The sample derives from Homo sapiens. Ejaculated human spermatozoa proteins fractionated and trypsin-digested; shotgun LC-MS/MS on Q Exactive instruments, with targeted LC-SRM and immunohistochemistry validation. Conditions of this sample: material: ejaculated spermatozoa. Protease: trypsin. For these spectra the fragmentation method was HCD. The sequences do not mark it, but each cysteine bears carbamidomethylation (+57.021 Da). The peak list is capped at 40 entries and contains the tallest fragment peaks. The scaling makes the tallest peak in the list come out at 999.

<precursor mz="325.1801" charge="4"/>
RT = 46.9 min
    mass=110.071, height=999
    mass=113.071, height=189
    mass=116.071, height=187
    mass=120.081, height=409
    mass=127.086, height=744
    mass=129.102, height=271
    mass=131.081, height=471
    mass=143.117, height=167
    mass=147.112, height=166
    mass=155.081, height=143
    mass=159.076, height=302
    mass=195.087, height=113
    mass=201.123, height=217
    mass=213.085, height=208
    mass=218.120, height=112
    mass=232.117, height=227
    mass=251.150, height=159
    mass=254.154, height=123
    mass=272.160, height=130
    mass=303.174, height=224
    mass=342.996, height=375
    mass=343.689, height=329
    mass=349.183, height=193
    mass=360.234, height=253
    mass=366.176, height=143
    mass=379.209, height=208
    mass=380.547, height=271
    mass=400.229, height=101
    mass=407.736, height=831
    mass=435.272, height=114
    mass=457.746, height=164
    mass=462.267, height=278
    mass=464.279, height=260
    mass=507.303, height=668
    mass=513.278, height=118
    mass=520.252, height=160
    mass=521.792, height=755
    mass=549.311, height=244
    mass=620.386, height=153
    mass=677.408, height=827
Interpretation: TGPN[Deamidated]LHGLFGRK (prob. 99%)
Mods: deamidation on N4; Molecular formula: C58H92N18O16; Explained intensity: 72%; From protein: Cytochrome c (CYCS, P99999); Organism: Homo sapiens; Precursor neutral mass: 1296.691 Da
Fragment matches: {"110.071": "imm H", "120.081": "imm F", "127.086": "int(GP-28)", "129.102": "y1-18", "131.081": "a2", "147.112": "y1", "155.081": "int(GP)", "159.076": "b2", "195.087": "int(HG)", "213.085": "int(PN[Deamidated])", "251.150": "int(LH)", "254.154": "y4^2", "272.160": "y7^3", "360.234": "y3", "366.176": "int(N[Deamidated]LH)", "380.547": "y10^3", "407.736": "y7^2", "464.279": "y8^2", "507.303": "y4", "513.278": "y9-17^2", "520.252": "int(PN[Deamidated]LHG)", "521.792": "y9^2", "620.386": "y5", "677.408": "y6"}